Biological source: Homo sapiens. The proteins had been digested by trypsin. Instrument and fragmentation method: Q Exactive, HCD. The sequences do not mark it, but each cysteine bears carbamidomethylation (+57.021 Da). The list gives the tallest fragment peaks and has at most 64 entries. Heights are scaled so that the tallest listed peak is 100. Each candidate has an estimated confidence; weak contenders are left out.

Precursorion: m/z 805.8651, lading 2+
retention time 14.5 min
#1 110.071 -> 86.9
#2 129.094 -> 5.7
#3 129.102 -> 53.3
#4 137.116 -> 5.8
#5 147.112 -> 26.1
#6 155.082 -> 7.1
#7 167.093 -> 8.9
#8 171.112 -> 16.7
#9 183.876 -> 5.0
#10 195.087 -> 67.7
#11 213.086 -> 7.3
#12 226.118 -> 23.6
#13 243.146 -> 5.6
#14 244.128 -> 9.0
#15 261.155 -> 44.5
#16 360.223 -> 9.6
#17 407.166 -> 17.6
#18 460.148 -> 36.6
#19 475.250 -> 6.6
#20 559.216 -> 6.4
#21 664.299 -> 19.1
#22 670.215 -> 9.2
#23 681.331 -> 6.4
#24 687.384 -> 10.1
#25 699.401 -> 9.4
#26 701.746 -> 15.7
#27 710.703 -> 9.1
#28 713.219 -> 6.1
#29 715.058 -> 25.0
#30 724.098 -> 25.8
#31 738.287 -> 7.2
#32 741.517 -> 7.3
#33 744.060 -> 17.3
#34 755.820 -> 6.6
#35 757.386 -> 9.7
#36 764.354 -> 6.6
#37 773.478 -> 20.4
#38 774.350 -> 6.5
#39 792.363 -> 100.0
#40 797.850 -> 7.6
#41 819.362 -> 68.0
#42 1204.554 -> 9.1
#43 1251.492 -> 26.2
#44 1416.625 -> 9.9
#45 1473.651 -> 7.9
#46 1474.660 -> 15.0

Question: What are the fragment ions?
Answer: 147.11 y1, 261.16 y2, 360.22 y3, 475.25 y4, 819.36 y7, 1204.55 y11, 1416.63 y13, 1473.65 y14, 195.09 b2, 407.17 b4, 664.30 b7, 792.36 b8, 1251.49 b12, 129.10 y1-H2O, 243.15 y2-H2O, 244.13 y2-NH3, 774.35 b8-H2O, 167.09 a2, 155.08 int GP, 171.11 int GL, 213.09 int PD, 226.12 int QP, 460.15 int PSCD, 559.22 int PSCDV, 110.07 imm H

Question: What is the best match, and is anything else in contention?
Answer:
1. HGPDSGLQPSCDVNK (prob. 99%)